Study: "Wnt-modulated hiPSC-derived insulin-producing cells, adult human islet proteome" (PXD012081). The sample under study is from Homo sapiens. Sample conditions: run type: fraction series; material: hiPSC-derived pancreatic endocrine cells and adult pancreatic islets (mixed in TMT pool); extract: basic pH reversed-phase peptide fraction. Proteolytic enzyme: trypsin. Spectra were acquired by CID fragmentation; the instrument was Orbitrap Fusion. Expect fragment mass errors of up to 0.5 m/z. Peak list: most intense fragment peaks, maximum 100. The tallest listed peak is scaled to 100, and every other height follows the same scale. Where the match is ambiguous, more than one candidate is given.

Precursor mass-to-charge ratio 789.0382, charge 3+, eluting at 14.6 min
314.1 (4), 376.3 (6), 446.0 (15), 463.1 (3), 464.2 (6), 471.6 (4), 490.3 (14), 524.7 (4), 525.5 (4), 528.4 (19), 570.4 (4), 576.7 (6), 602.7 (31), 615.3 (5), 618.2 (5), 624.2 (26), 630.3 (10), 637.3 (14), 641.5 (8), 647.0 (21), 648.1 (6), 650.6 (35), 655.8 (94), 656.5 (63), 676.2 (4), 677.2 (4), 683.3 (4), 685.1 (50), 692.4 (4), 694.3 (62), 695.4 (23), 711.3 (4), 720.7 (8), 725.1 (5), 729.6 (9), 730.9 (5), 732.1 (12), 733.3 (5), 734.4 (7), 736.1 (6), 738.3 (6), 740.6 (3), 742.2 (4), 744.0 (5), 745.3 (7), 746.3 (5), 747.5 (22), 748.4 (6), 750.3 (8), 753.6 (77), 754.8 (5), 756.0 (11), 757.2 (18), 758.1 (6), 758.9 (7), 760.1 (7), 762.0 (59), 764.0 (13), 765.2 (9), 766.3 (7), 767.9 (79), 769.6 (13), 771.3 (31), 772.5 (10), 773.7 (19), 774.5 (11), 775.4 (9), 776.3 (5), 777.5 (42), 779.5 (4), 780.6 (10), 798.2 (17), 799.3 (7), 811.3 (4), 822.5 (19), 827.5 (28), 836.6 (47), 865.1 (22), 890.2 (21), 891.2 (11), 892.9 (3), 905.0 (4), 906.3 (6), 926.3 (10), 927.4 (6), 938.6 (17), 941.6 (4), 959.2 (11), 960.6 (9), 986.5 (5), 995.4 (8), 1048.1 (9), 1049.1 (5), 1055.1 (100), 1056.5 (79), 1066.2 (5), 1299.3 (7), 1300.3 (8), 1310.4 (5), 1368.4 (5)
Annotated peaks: 655.8 is y9(2+); 694.3 is y4; 836.6 is b12(2+); 650.6 is b9(2+); 827.5 is b12-H2O(2+); 695.4 is y4 13C; 865.1 is b13(2+); 528.4 is b7(2+); 938.6 is b14(2+); 490.3 is y2; 637.3 is y3; 926.3 is b6; 995.4 is b15(2+); 720.7 is y10(2+); 376.3 is y1; 927.4 is b6 13C; 683.3 is b4
Best candidate: (+229.16)-HSQTDQEPM(+15.99)C(+57.02)P(+15.99)VGM(+15.99)NK(+229.16)
Assignment confidence: about even
Next best: (+229.16)-HSQTDQEP(+15.99)M(+15.99)C(+57.02)PVGM(+15.99)NK(+229.16), less likely
The site of the modification is ambiguous.